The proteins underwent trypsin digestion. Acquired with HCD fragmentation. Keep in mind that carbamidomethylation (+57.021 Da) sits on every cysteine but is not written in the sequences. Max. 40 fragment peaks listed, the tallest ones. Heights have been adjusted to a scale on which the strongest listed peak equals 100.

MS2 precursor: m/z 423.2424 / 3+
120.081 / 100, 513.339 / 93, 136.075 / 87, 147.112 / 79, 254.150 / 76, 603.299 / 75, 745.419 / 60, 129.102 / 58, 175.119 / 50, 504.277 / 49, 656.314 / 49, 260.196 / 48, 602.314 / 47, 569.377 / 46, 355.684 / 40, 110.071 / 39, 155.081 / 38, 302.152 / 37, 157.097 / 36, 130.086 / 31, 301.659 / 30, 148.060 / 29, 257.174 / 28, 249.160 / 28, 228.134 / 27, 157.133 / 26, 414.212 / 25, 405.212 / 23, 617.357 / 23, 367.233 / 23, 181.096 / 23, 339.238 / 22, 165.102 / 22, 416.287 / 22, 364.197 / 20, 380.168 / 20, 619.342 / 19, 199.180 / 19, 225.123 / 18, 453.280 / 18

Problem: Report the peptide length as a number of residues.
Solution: It has 11 residues.

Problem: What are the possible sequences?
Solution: YIHQNVPGVLK (99%)

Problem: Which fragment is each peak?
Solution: 513.34 y5 | 136.08 imm Y | 147.11 y1 | 254.15 int VPG | 129.10 y1-H2O | 656.31 b5 | 260.20 y2 | 110.07 imm H | 130.09 y1-NH3 | 257.17 y5++ | 249.16 a2 | 414.21 b3 | 367.23 int PGVL | 416.29 y4 | 380.17 int HQN

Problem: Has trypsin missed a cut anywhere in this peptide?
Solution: None.

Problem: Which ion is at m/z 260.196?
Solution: mz=260.196; ion=y2; description=the last 2 residues (LK), charge 1+

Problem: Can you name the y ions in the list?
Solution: y1, y2, y4 and y5.